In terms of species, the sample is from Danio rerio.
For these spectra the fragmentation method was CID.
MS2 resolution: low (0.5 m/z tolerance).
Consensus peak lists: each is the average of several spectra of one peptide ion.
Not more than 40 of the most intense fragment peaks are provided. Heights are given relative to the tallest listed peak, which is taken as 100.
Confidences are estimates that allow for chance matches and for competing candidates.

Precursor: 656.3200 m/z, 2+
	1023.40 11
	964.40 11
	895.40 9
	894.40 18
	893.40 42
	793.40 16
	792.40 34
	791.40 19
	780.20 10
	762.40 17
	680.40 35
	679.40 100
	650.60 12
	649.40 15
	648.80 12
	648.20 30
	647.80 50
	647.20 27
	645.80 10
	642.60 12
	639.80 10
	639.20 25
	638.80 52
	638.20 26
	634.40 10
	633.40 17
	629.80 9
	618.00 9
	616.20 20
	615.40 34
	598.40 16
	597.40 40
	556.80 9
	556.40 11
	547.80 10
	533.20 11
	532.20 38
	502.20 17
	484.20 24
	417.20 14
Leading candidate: EAFATIFDQNR (99%)
Calculated mass: 1310.6255 Da; Explained intensity: 51%; Bonds covered: 8 of 10; Species: Danio rerio; Residues the ladder does not order: E1-A2, N10-R11
Explained peaks: 679.40 [y5]; 893.40 [y7]; 532.20 [y4]; 680.40 [y5 isotope]; 792.40 [y6]; 615.40 [b6-H2O]; 647.20 [p-H2O++]; 894.40 [y7 isotope]; 762.40 [b7-H2O]; 633.40 [b6]; 502.20 [b5-H2O]; 793.40 [y6 isotope]; 417.20 [y3]; 1023.40 [b9]; 964.40 [y8]; 556.40 [y9++]; 533.20 [y4 isotope]